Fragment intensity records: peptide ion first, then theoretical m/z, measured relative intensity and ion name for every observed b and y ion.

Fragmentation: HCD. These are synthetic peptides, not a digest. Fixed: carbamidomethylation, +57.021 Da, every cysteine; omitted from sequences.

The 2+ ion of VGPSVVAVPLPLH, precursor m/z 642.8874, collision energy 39
[366.214,100] <y3>;[156.077,77] <y1>;[576.350,38] <y5>;
[341.182,12] <b4>;[269.161,11] <y2>;[157.097,10] <b2>;
[845.524,10] <y8>;[675.419,6] <y6>;[479.298,5] <y4>;
[746.456,5] <y7>;[440.250,4] <b5>;[254.150,2] <b3>;
[1031.625,2] <y10>;[610.356,2] <b7>;[944.593,1] <y9>;
[709.424,1] <b8>;[593.353,1] <y12++>;[539.319,1] <b6>;
[919.561,1] <b10>

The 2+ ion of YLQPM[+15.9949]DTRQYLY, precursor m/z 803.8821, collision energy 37
[843.436,100] <y6>;[277.155,34] <b2>;[1202.551,29] <y9>;
[958.463,19] <y7>;[405.213,11] <b3>;[182.081,10] <y1>;
[742.388,9] <y5>;[295.165,7] <y2>;[1105.498,6] <y8>;
[1021.477,5] <b8>;[656.803,5] <b10++>;[511.242,5] <b8++>;
[601.779,4] <y9++>;[1330.610,2] <y10>;[1312.599,2] <b10>;
[1149.536,2] <b9>;[575.271,1] <b9++>

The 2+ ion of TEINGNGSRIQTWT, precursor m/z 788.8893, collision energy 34
[231.098,100] <b2>;[474.749,46] <y8++>;[1233.597,41] <y11>;
[1119.554,32] <y10>;[948.490,18] <y8>;[1271.634,14] <b12>;
[1170.586,13] <b11>;[1346.681,13] <y12>;[344.182,10] <b3>;
[306.145,10] <y2>;[120.066,10] <y1>;[1062.533,9] <y9>;
[515.246,7] <b5>;[929.444,7] <b9>;[1042.528,7] <b10>

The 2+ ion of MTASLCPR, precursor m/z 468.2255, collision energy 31
[703.356,100] <y6>;[632.318,52] <y5>;[804.403,51] <y7>;
[545.286,19] <y4>;[432.202,19] <y3>;[233.095,13] <b2>;
[272.172,11] <y2>;[175.119,3] <y1>;[316.663,1] <y5++>;
[273.147,1] <y4++>

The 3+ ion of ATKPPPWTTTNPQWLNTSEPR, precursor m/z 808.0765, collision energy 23
[614.309,100] <y10++>;[703.337,78] <y6>;[816.421,68] <y7>;
[1002.500,58] <y8>;[272.172,41] <y2>;[1195.611,40] <b11>;
[1227.612,35] <y10>;[589.294,27] <y5>;[1061.521,24] <y18++>;
[803.904,15] <b14++>;[488.246,15] <y4>;[710.865,11] <b13++>;
[301.187,11] <b3>;[501.754,10] <y8++>;[1420.722,9] <b13>;
[401.214,9] <y3>;[671.331,9] <y11++>;[860.446,8] <b15++>;
[598.309,8] <b11++>;[1130.559,7] <y9>;[1081.568,7] <b10>;
[1341.655,6] <y11>;[646.835,5] <b12++>;[721.855,5] <y12++>;
[879.472,4] <b8>;[772.379,4] <y13++>;[778.425,4] <b7>;
[980.520,4] <b9>;[967.992,4] <b17++>;[1012.995,3] <y17++>;
[964.469,3] <y16++>;[173.092,3] <b2>;[1076.029,3] <b19++>;
[917.468,2] <b16++>;[398.240,2] <b4>;[175.119,2] <y1>;
[822.902,2] <y14++>;[1442.702,2] <y12>;[1011.508,2] <b18++>;
[408.714,2] <y7++>;[1606.801,1] <b14>;[541.287,1] <b10++>

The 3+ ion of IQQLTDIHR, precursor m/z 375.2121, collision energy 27
[641.337,100] <y5>;[312.178,91] <y2>;[425.262,80] <y3>;
[540.289,73] <y4>;[175.119,59] <y1>;[242.150,46] <b2>;
[213.135,41] <y3++>;[321.172,40] <y5++>;[754.421,36] <y6>;
[377.714,22] <y6++>;[370.208,21] <b3>;[156.593,11] <y2++>;
[270.648,11] <y4++>;[483.293,4] <b4>;[441.743,4] <y7++>;
[505.773,3] <y8++>;[882.479,2] <y7>;[699.367,1] <b6>;
[475.259,1] <b8++>;[584.340,1] <b5>

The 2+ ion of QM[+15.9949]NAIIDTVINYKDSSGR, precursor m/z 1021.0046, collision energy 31
[1354.660,100] <y12>;[1467.744,94] <y13>;[926.433,75] <y8>;
[1039.517,67] <y9>;[406.204,54] <y4>;[1239.633,51] <y11>;
[461.181,44] <b4>;[521.231,39] <y5>;[574.265,36] <b5>;
[1138.585,35] <y10>;[276.101,27] <b2>;[649.326,20] <y6>;
[812.390,20] <y7>;[883.458,16] <y16++>;[1580.828,15] <y14>;
[734.376,9] <y13++>;[826.436,8] <y15++>;[390.144,7] <b3>;
[175.119,7] <y1>;[319.172,5] <y3>;[687.349,5] <b6>

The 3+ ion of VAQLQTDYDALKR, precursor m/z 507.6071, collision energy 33
[981.500,100] <y8>;[171.113,97] <b2>;[487.335,80] <y4>;
[491.254,73] <y8++>;[299.171,70] <b3>;[175.119,63] <y1>;
[602.362,62] <y5>;[765.425,61] <y6>;[611.825,57] <y10++>;
[383.216,53] <y6++>;[880.452,45] <y7>;[555.283,37] <y9++>;
[1109.559,33] <y9>;[303.214,31] <y2>;[440.730,29] <y7++>;
[416.298,28] <y3>;[711.373,24] <y12++>;[244.171,19] <y4++>;
[1222.643,15] <y10>;[675.854,12] <y11++>;[412.255,11] <b4>;
[301.685,10] <y5++>;[540.314,3] <b5>;[208.653,2] <y3++>;
[756.389,1] <b7>